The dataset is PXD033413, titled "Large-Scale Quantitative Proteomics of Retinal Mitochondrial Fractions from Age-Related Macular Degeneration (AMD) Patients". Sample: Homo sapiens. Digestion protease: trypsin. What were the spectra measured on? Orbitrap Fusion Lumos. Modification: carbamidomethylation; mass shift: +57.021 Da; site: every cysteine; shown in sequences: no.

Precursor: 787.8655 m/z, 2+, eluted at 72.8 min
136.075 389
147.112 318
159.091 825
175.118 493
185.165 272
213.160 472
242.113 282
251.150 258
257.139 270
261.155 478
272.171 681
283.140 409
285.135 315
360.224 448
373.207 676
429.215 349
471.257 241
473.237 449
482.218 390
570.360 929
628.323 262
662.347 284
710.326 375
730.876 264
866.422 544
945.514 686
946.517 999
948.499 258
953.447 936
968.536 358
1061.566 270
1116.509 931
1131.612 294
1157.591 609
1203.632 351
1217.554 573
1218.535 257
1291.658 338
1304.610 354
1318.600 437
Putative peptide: AGQTTYSGVIDCFR (0.99)
PTMs: only the fixed ones
Chemical formula: C67H103N19O23S
Explained intensity: 28%
Bonds covered: 8 of 13
Measured neutral mass: 1573.716 Da
Residues the ladder does not order: A1-Q3, G8-V9, I10-D11, C12-F13
Annotation: 136.075 [immonium Y] | 175.118 [y1] | 482.218 [y3] | 710.326 [y5] | 866.422 [y7] | 953.447 [y8] | 1116.509 [y9] | 1217.554 [y10] | 1318.600 [y11]